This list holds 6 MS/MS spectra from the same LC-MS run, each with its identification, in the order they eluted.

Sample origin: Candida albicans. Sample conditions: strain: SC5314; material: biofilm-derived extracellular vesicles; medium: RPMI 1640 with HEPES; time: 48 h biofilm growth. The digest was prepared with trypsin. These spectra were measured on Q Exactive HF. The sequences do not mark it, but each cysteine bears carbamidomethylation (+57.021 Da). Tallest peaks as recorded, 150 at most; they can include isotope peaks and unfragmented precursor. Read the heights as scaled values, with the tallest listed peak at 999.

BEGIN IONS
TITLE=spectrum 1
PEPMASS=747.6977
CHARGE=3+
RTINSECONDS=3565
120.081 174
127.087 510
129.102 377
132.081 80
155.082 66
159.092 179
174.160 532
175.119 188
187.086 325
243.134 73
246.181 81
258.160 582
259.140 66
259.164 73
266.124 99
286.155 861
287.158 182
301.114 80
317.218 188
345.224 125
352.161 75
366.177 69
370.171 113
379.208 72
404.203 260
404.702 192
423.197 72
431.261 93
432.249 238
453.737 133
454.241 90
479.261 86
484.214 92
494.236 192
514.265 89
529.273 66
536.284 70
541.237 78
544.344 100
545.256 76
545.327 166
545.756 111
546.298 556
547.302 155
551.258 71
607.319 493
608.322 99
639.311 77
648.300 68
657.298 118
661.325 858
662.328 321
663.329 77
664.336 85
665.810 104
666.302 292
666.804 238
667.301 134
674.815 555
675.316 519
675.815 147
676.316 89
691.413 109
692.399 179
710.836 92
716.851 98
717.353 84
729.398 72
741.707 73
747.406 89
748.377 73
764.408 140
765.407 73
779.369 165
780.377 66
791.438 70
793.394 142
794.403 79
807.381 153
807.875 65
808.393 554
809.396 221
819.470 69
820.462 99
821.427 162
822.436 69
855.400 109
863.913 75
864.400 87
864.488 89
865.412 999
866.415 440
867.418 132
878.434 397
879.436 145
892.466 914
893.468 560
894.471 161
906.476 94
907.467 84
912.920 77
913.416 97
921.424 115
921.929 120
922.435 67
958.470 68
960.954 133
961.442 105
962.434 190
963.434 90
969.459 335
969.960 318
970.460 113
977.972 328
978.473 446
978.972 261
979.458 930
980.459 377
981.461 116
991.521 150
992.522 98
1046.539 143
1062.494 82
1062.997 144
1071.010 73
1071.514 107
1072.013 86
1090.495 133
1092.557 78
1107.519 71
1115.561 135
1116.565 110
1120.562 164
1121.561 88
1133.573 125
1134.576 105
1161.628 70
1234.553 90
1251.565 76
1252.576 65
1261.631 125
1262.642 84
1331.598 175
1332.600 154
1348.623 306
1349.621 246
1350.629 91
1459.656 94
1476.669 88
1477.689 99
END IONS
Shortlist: {"VWIDLHGAPGSQNGFDNSGLR as its M+1 isotope": "firm"}
Peak identities: 865.412 (y8), 979.458 (y9), 892.466 (b8), 286.155 (b2), 661.325 (y6), 258.160 (a2), 893.468 (b8 isotope), 546.298 (y5), 674.815 (y13++), 808.393 (y7), 675.316 (y13++ isotope), 127.087 (internal PG-CO), 978.473 (y19++ isotope), 866.415 (y8 isotope), 980.459 (y9 isotope), 969.459 (y19-NH3++), 977.972 (y19++), 662.328 (y6 isotope), 969.960 (y19-NH3++ isotope), 1348.623 (y13), 666.302 (y13-NH3++), 978.972 (y19++ 2nd isotope), 1349.621 (y13 isotope), 666.804 (y13-NH3++ isotope), 809.396 (y7 isotope), 962.434 (y9-NH3), 175.119 (y1), 287.158 (b2 isotope), 159.092 (imm. W), 1331.598 (y13-NH3), 120.081 (imm. F), 821.427 (b7), 894.471 (b8 2nd isotope), 547.302 (y5 isotope), 1332.600 (y13-NH3 isotope), 675.815 (y13++ 2nd isotope), 1062.997 (y20-NH3++ isotope), 1046.539 (b10), 764.408 (b6), 1115.561 (b11-H2O), 667.301 (y13-NH3++ 2nd isotope), 1090.495 (y10-NH3), 867.418 (y8 2nd isotope), 1133.573 (b11), 1261.631 (b12), 345.224 (y3), 921.929 (y18++ isotope), 981.461 (y9 2nd isotope), 921.424 (y18++), 370.171 (internal PGSQ), 970.460 (y19-NH3++ 2nd isotope), 545.756 (y10-H2O++ isotope), 1116.565 (b11-H2O isotope), 855.400 (y17-NH3++), 1071.514 (y20++ isotope), 1134.576 (b11 isotope), 961.442 (y9-H2O), 665.810 (y13-H2O++), 266.124 (internal HGA), 716.851 (b14++), 913.416 (y18-NH3++ isotope), 1459.656 (y15-NH3), 484.214 (internal PGSQN), 1350.629 (y13 2nd isotope), 1234.553 (y12-NH3), 963.434 (y9-NH3 isotope), 514.265 (b4), 676.316 (y13++ 3rd isotope), 1476.669 (y15), 479.261 (internal IDLH), 1072.013 (y20++ 2nd isotope), 717.353 (b14++ isotope), 1262.642 (b12 isotope), 1062.494 (y20-NH3++), 541.237 (internal PGSQNG), 663.329 (y6 2nd isotope), 912.920 (y18-NH3++), 545.256 (y10-H2O++), 1251.565 (y12), 863.913 (y17++), 765.407 (b6 isotope), 259.164 (a2 isotope), 1071.010 (y20++), 423.197 (internal DLHG), 379.208 (internal LHGA), 1107.519 (y10), 366.177 (internal DLH), 822.436 (b7 isotope), 922.435 (y18++ 2nd isotope), 155.082 (internal PG), 529.273 (y5-NH3), 1252.576 (y12 isotope)

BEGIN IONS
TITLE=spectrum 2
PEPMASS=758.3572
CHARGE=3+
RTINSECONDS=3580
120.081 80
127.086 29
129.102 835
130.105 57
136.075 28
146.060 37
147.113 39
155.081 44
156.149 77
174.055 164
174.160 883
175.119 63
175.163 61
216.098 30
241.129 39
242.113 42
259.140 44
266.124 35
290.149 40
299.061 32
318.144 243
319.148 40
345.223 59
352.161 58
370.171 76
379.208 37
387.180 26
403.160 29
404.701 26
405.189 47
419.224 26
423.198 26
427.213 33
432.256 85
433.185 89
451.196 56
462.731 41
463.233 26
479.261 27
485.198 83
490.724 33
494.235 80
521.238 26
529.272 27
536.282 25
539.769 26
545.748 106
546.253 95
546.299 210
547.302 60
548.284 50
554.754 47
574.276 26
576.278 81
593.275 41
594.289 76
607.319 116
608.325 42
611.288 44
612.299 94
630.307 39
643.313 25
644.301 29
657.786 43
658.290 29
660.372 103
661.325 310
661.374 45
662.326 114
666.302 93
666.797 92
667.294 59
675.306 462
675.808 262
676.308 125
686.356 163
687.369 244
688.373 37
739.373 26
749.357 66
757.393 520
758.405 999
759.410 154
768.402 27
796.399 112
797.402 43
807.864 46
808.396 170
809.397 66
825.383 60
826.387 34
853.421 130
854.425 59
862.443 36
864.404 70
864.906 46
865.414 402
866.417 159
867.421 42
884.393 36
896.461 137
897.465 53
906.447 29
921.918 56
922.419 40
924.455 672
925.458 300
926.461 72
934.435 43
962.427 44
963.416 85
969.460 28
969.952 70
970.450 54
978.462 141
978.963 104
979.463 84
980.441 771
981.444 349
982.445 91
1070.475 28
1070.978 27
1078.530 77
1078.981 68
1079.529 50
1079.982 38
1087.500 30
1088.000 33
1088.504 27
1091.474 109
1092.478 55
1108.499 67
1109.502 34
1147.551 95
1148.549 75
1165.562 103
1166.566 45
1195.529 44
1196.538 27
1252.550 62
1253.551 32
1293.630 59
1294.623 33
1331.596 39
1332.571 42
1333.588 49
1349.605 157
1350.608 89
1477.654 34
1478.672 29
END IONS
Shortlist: {"VM[Oxidation]IDLHGAPNTQN[Deamidated]GFDNSGLR": "good"}
Peak identities: 980.441 (y9), 865.414 (y8), 981.444 (y9 isotope), 661.325 (y6), 546.299 (y5), 808.396 (y7), 866.417 (y8 isotope), 853.421 (b8), 662.326 (y6 isotope), 1091.474 (y10-NH3), 545.748 (y10-H2O++), 1165.562 (b11), 1147.551 (b11-H2O), 546.253 (y10-H2O++ isotope), 982.445 (y9 2nd isotope), 963.416 (y9-NH3), 432.256 (y4), 120.081 (imm. F), 1148.549 (b11-H2O isotope), 1078.981 (y20-NH3++), 1108.499 (y10), 809.397 (y7 isotope), 175.119 (y1), 547.302 (y5 isotope), 854.425 (b8 isotope), 345.223 (y3), 1293.630 (b12), 1092.478 (y10-NH3 isotope), 554.754 (y10++), 1166.566 (b11 isotope), 962.427 (y9-H2O), 867.421 (y8 2nd isotope), 379.208 (internal LHGA), 266.124 (internal HGA), 1109.502 (y10 isotope), 427.213 (b8++), 490.724 (y9++), 1294.623 (b12 isotope), 1088.000 (y20++ isotope), 1087.500 (y20++), 644.301 (y6-NH3), 479.261 (internal IDLH), 529.272 (y5-NH3), 1088.504 (y20++ 2nd isotope), 423.198 (internal DLHG), 574.276 (b11-H2O++), 404.701 (y7++), 643.313 (y6-H2O)

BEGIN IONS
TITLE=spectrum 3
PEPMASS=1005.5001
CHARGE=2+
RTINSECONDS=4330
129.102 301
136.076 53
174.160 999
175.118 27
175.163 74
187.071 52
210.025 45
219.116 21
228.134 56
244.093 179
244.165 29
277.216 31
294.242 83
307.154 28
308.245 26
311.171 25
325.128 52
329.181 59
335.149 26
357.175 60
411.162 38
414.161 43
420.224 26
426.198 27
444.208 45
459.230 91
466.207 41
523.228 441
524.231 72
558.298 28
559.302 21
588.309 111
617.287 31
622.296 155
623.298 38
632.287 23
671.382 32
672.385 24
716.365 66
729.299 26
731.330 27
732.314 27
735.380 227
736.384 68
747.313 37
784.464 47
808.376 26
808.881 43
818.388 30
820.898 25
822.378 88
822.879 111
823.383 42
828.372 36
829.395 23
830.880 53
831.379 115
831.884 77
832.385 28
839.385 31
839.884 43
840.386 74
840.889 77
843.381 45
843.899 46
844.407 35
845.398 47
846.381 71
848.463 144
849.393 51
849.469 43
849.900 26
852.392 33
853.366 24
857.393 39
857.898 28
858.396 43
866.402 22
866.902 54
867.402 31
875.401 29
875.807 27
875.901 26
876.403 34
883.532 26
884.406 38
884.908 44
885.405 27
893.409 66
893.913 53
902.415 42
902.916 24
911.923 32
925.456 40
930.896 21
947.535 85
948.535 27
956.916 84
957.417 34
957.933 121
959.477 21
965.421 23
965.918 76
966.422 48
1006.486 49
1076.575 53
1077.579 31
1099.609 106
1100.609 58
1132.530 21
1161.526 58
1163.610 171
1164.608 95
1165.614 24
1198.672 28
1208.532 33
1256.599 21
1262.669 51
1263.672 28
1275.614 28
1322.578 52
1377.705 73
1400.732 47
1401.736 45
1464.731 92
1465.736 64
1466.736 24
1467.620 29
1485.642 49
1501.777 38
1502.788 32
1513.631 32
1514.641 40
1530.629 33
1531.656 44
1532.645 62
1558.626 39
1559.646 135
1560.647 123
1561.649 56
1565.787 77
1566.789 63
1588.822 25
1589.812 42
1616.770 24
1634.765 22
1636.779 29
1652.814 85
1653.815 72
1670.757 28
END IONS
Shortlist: {"DAGLSTSDVSEVILVGGM[Oxidation]SR as its M+1 isotope": "firm"}
Peak identities: 523.228 (y5), 735.380 (y7), 244.093 (b3), 1163.610 (y11), 622.296 (y6), 848.463 (y8), 1099.609 (y11-CH4SO), 1164.608 (y11 isotope), 1464.731 (y14), 459.230 (y5-CH4SO), 1652.814 (y16), 947.535 (y9), 1565.787 (y15), 1377.705 (y13), 524.231 (y5 isotope), 1653.815 (y16 isotope), 846.381 (b9), 736.384 (y7 isotope), 1465.736 (y14 isotope), 1566.789 (y15 isotope), 357.175 (b4), 329.181 (a4), 1100.609 (y11-CH4SO isotope), 1161.526 (b12), 1076.575 (y10), 187.071 (b2), 1262.669 (y12), 1400.732 (y14-CH4SO), 784.464 (y8-CH4SO), 444.208 (b5), 1401.736 (y14-CH4SO isotope), 849.469 (y8 isotope), 1589.812 (y16-CH4SO isotope), 466.207 (y4), 1501.777 (y15-CH4SO), 623.298 (y6 isotope), 747.313 (b8), 828.372 (b9-H2O), 1502.788 (y15-CH4SO isotope), 671.382 (y7-CH4SO), 1077.579 (y10 isotope), 818.388 (a9), 1263.672 (y12 isotope), 1198.672 (y12-CH4SO), 558.298 (y6-CH4SO), 175.118 (y1), 426.198 (b5-H2O), 948.535 (y9 isotope), 883.532 (y9-CH4SO), 729.299 (b8-H2O), 1588.822 (y16-CH4SO), 1165.614 (y11 2nd isotope), 1466.736 (y14 2nd isotope), 672.385 (y7-CH4SO isotope), 632.287 (b7), 1256.599 (b13-H2O), 559.302 (y6-CH4SO isotope)

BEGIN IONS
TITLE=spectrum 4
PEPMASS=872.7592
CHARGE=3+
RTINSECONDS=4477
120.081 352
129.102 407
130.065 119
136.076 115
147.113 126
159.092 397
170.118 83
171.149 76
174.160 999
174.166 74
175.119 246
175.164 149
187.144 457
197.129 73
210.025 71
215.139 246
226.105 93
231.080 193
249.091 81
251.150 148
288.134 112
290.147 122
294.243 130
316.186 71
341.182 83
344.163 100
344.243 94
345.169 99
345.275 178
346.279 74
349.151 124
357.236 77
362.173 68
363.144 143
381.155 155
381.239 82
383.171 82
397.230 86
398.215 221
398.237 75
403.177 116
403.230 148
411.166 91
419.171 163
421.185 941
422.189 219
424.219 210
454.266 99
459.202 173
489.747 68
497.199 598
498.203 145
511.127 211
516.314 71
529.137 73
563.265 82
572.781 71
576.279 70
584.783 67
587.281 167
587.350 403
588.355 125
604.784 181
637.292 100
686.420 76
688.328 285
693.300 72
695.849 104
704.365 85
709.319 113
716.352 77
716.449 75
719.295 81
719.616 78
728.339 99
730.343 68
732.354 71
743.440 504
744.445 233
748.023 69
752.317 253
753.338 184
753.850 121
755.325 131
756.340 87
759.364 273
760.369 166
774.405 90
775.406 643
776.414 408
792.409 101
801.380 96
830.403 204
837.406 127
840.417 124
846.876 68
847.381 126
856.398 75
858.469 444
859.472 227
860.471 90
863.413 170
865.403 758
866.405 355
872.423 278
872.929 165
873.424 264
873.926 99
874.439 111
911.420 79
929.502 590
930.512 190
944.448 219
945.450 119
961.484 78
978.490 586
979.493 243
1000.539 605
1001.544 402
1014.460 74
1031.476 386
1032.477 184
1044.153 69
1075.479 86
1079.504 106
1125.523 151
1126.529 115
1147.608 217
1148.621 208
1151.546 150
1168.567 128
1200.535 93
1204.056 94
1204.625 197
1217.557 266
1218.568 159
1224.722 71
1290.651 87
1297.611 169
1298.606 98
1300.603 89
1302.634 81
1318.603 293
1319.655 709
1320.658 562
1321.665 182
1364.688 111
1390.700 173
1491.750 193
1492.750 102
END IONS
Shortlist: {"IHDVGDDILM[Oxidation]TAN[Deamidated]GFAADGVALIDR": "good"}
Peak identities: 865.403 (b8), 1319.655 (y13), 1000.539 (y10), 929.502 (y9), 978.490 (b9), 1320.658 (y13 isotope), 743.440 (y7), 858.469 (y8), 587.350 (y5), 1001.544 (y10 isotope), 866.405 (b8 isotope), 120.081 (imm. F), 752.317 (b7), 175.119 (y1), 979.493 (b9 isotope), 744.445 (y7 isotope), 859.472 (y8 isotope), 1147.608 (y11), 1148.621 (y11 isotope), 1204.625 (y12), 1491.750 (y15), 930.512 (y9 isotope), 1321.665 (y13 2nd isotope), 604.784 (b11-H2O++), 1390.700 (y14), 1297.611 (b12), 1125.523 (b10), 403.230 (y3), 251.150 (b2), 837.406 (a8), 588.355 (y5 isotope), 290.147 (y2), 1126.529 (b10 isotope), 695.849 (y14++), 1492.750 (y15 isotope), 344.163 (internal LM[Oxidation]T-H2O), 637.292 (b6), 1298.606 (b12 isotope), 860.471 (y8 2nd isotope), 563.265 (b10++), 1302.634 (y13-NH3), 686.420 (y6), 516.314 (y4), 489.747 (b9++), 362.173 (internal LM[Oxidation]T)

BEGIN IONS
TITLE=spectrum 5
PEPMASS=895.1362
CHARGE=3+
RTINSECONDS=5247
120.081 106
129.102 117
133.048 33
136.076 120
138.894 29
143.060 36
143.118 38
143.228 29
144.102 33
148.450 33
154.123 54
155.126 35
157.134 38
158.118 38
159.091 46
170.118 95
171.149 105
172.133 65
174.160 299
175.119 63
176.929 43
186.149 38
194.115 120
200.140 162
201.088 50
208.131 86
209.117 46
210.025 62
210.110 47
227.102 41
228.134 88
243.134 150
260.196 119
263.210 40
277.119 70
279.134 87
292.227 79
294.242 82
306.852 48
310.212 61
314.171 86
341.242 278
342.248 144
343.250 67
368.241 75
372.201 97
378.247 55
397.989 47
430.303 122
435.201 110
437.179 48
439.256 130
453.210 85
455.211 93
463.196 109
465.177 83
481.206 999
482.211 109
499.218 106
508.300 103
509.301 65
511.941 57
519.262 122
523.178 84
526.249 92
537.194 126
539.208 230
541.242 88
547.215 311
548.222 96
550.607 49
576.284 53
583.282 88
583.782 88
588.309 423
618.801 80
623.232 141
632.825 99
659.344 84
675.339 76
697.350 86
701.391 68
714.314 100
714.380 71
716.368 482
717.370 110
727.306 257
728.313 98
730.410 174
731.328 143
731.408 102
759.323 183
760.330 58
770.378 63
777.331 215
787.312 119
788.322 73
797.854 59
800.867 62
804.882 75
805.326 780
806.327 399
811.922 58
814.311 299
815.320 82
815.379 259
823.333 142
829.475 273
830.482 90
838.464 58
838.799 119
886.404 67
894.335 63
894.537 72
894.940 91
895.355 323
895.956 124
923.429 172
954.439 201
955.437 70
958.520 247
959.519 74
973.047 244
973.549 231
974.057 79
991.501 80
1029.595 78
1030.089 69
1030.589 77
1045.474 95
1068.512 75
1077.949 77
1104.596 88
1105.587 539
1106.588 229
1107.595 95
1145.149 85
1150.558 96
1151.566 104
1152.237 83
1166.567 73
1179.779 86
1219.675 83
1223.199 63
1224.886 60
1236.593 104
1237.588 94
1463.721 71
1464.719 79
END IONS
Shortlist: {"NIPPM[Oxidation]QAGEPVLEAIFEVDANGILK as its M+2 isotope": "good"}
Peak identities: 1105.587 (y10), 829.475 (y8), 958.520 (y9), 1106.588 (y10 isotope), 954.439 (b9), 730.410 (y7), 200.140 (a2), 430.303 (y4), 260.196 (y2), 129.102 (y1-H2O), 120.081 (imm. F), 1151.566 (b11 isotope), 731.408 (y7 isotope), 1150.558 (b11), 1107.595 (y10 2nd isotope), 830.482 (y8 isotope), 228.134 (b2), 1464.719 (b14 isotope), 959.519 (y9 isotope), 1463.721 (b14), 955.437 (b9 isotope)

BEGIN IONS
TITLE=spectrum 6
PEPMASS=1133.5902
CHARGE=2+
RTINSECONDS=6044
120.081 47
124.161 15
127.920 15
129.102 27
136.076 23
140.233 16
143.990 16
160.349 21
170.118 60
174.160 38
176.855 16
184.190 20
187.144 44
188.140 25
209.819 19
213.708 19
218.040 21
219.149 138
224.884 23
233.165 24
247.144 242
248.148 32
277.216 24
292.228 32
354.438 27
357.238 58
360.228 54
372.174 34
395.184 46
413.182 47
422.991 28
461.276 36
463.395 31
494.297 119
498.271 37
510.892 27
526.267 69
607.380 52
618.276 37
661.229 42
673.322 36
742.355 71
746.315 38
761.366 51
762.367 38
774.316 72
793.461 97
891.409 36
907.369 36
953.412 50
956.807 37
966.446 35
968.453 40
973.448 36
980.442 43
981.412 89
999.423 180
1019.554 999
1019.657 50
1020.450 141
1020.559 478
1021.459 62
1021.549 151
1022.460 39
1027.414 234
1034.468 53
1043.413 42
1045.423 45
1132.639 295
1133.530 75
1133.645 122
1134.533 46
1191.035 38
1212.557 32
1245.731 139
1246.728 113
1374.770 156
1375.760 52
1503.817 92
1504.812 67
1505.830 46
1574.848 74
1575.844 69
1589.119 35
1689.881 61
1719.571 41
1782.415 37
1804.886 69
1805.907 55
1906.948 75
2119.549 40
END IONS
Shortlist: {"VFITDDAEELIPEWLSFIK as its M+1 isotope": "firm"}
Peak identities: 1019.554 (y8), 1020.559 (y8 isotope), 247.144 (b2), 1374.770 (y11), 1020.450 (b9), 1245.731 (y10), 219.149 (a2), 494.297 (y4), 1246.728 (y10 isotope), 793.461 (y6), 1503.817 (y12), 1574.848 (y13), 526.267 (internal IPEW), 1575.844 (y13 isotope), 1804.886 (y15), 1504.812 (y12 isotope), 1021.459 (b9 isotope), 1689.881 (y14), 360.228 (b3), 607.380 (y5), 120.081 (imm. F), 413.182 (internal PEW), 1022.460 (b9 2nd isotope), 891.409 (b8), 461.276 (b4), 673.322 (b6-H2O), 372.174 (internal EEL), 248.148 (b2 isotope), 129.102 (y1-H2O)